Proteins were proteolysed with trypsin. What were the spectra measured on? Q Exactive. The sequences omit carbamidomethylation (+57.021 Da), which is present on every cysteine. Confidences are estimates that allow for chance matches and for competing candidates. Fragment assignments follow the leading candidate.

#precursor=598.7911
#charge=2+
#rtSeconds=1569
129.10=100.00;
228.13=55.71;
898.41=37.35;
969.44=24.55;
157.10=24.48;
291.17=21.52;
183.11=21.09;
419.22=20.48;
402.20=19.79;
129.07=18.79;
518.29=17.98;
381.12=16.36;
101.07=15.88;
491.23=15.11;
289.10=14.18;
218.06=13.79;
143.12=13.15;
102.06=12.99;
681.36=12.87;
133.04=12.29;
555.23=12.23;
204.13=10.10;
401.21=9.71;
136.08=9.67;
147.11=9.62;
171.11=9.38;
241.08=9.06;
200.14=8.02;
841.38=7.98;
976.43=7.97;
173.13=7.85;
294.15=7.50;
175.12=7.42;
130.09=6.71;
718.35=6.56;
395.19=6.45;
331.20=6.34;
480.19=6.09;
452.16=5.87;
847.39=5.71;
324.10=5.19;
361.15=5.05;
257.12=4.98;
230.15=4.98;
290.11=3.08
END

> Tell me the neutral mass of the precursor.
M = (m/z − 1.00728) × 2 = 1195.568 Da.

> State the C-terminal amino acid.
It is lysine (K).

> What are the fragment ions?
147.11  y_1
204.13  y_2
291.17  y_3
419.22  y_4
518.29  y_5
681.36  y_6
841.38  y_7
898.41  y_8
969.44  y_9
129.07  b_2
228.13  b_3
129.10  y_1-H2O
130.09  y_1-NH3
401.21  y_4-H2O
402.20  y_4-NH3
101.07  a_2
200.14  a_3
143.12  internal AV-CO
171.11  internal AV
218.06  internal GC
289.10  internal AGC
324.10  internal CY
381.12  internal GCY
452.16  internal AGCY
480.19  internal GCYV
133.04  imm. C(cam)
136.08  imm. Y

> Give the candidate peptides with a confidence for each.
GAVAGCYVQSGK
Confidence in the match: 99%
Alternatives: none close

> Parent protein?
Translation initiation factor IF-2 (infB, Q31LL9), residues 949 to 960; it is shared, with other genes numbering 1.

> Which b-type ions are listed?
b2 and b3.